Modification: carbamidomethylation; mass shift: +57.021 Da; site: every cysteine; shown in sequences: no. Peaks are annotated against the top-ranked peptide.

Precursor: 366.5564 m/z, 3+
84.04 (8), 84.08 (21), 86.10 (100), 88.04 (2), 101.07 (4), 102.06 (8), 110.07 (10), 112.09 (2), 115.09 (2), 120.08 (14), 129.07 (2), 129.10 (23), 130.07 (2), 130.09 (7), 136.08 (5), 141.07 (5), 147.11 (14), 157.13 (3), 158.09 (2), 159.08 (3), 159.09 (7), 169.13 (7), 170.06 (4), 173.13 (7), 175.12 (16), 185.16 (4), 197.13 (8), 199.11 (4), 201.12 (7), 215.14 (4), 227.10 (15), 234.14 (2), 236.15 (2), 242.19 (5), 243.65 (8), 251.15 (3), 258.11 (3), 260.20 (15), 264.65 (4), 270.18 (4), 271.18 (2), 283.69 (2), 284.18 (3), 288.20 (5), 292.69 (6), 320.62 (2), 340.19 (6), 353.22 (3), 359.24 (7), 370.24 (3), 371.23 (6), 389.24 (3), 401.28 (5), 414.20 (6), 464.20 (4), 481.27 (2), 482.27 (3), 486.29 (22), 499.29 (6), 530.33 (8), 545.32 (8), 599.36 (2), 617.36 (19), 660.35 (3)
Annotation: 86.10 = Imm-L/I, 129.10 = y1-H2O, 486.29 = y4, 84.08 = Imm-K-NH3, 260.20 = y2, 147.11 = y1, 102.06 = Imm-E, 243.65 = y4++, 84.04 = Imm-E-H2O, 130.09 = y1-NH3, 499.29 = b4, 371.23 = y3-H2O, 340.19 = int ELP, 242.19 = b2, 101.07 = Imm-Q, 389.24 = y3, 370.24 = b3, 353.22 = b3-NH3, 481.27 = b4-H2O
Putative peptide: LKQELPELK
Confidence: high
Formula: C50H88N12O15; Error: -1.7 ppm; Explained intensity: 52%; Cleavages seen: 7 of 8; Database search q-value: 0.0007; Protein match: Glycerophosphocholine phosphodiesterase GPCPD1 (Gpcpd1, Q8C0L9); Species: Mus musculus; Precursor neutral mass: 1096.647 Da; Residues whose order the peaks leave open: L1-K2

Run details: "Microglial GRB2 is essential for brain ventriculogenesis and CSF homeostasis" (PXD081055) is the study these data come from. The sample under study is from Mus musculus. Experimental condition: material: whole brain; genotype: wild type (Grb2 fl/fl control). Digestion was done with trypsin. Acquired on Q Exactive Plus with HCD.